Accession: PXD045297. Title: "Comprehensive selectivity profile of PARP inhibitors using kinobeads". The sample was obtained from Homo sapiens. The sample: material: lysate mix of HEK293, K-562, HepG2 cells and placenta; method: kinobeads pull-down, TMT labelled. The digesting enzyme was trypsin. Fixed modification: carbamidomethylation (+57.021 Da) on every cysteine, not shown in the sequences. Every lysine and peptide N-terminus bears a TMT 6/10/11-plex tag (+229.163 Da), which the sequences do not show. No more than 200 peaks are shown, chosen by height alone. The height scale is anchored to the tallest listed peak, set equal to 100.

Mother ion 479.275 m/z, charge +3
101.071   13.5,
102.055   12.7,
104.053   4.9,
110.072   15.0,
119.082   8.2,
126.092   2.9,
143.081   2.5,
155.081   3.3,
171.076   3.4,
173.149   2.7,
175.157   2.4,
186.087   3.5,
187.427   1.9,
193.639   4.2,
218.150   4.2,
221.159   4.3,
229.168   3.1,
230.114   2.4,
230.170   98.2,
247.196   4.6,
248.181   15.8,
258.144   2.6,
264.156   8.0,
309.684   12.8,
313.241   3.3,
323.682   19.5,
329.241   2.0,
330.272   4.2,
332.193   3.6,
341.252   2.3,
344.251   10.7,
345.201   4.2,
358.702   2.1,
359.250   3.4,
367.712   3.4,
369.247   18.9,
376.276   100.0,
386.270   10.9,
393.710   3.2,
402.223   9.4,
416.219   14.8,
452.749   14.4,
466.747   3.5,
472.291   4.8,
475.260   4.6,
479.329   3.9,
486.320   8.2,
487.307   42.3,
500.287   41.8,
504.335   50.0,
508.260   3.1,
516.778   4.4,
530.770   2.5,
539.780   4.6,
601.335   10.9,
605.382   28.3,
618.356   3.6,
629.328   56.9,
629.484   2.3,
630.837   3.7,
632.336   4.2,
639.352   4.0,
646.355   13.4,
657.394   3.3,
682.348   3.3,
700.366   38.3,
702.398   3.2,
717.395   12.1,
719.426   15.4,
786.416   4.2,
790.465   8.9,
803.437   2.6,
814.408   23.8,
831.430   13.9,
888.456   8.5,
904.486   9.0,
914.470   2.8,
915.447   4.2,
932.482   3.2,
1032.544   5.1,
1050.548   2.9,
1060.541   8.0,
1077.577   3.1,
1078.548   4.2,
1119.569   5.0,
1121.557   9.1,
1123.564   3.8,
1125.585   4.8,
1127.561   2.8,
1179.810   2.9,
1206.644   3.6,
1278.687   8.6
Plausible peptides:
- RMEANTQK, confident
Elemental formula: C54[13C]8H108N16[15N]2O18S; Bonds covered: 6 of 7; Source protein: Ribosomal protein S6 kinase alpha-5 (RPS6KA5, O75582); Neutral mass: 1434.803 Da; Stretches of unproven order: M2-E3
Ion assignments: y1 376.276, cleaved tag 230.170, b3-NH3 629.328, y2 504.335, y2-NH3 487.307, b2-NH3 500.287, b4-NH3 700.366, y3 605.382, b5-NH3 814.408, b3++ 323.682, y4 719.426, b5++ 416.219, b5 831.430, imm. Q 101.071, b3 646.355, imm. E 102.055, b4 717.395, b1 386.270, a6 904.486, y5 790.465, b7 1060.541, y7-H2O 1032.544, imm. M 104.053, y7-H2O++ 516.778, b1++ 193.639, b6-NH3 915.447, a3 618.356, b6++ 466.747, internal AN 186.087, y1-NH3 359.250, y4-NH3 702.398, b6 932.482, y7 1050.548, b6-H2O 914.470, a5 803.437, b7++ 530.770, internal TQ 230.114